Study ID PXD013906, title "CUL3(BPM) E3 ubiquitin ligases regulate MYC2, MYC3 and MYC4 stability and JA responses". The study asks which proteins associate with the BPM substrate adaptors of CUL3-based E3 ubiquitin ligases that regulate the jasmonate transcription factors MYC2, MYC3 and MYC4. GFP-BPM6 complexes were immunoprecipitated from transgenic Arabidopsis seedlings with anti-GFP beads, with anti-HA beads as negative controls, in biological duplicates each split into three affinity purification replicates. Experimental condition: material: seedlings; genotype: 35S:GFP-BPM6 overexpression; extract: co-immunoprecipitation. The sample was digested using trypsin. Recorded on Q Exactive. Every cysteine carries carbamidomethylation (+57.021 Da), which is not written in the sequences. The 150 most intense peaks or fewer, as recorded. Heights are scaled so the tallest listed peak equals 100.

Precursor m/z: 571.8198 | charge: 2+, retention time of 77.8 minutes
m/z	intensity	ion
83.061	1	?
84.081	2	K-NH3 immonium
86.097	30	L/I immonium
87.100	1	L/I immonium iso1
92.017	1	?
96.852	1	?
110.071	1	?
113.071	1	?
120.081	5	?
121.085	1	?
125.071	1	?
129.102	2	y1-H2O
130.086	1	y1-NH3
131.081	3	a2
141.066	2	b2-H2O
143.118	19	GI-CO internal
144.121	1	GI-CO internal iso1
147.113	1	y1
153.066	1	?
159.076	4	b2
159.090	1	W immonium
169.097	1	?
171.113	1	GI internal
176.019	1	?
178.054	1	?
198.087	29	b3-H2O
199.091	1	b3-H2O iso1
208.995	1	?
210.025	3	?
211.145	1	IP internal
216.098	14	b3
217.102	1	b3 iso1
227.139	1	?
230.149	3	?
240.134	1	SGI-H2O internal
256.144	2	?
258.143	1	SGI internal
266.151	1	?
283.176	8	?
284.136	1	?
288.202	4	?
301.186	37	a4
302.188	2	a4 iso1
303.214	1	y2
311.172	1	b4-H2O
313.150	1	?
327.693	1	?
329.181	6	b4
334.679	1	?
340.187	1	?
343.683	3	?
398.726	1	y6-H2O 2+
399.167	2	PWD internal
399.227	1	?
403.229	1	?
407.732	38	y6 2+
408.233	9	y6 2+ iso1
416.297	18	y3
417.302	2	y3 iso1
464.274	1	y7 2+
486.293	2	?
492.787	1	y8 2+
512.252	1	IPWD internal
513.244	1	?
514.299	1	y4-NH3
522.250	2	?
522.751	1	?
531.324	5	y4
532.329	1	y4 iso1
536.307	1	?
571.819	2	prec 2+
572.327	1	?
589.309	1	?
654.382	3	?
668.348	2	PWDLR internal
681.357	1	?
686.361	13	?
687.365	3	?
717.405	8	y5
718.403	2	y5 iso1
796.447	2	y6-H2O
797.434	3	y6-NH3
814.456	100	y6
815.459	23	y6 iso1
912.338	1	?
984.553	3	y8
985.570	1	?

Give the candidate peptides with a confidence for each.
ASGIPWDLRK 99%

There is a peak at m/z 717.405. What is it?
The identity of the m/z 717.405 peak is y5: the last 5 residues (WDLRK), charge 1+.